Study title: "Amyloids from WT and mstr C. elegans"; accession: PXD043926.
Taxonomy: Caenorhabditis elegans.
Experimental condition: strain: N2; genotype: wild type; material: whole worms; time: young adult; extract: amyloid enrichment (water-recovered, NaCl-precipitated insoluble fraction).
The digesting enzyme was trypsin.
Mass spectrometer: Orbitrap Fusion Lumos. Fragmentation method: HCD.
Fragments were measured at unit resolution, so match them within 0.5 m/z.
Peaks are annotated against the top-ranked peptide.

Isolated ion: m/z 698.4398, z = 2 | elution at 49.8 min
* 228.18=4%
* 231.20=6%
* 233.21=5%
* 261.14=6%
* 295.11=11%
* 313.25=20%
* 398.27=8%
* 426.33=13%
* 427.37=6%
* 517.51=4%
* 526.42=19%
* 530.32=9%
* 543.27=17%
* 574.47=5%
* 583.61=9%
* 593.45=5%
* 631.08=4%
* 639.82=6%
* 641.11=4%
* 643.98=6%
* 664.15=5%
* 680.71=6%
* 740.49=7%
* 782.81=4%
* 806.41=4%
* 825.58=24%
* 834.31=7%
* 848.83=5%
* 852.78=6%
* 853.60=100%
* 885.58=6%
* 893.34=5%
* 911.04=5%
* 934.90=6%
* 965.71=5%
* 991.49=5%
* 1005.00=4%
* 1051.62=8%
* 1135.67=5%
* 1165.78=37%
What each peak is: [(231.20, "y2"), (543.27, "y5"), (1135.67, "y10"), (261.14, "b2"), (530.32, "b4"), (740.49, "b6"), (853.60, "b7"), (1051.62, "b9"), (526.42, "b9++"), (1165.78, "b10"), (583.61, "b10++"), (233.21, "a2"), (825.58, "a7")]
Potential peptides:
1. FLLRPLIPTNLV (prob. 99%)
Mods: none; Chemical formula: C68H114N16O15; Monoisotopic mass: 1394.8650 Da; Precursor mass error: +0.1 ppm; Bond coverage: 6 of 11; Protein's organism: Caenorhabditis elegans; Order not fixed by the main ion series: F1-L2, L3-R4, P5-L6, P8-T9, L11-V12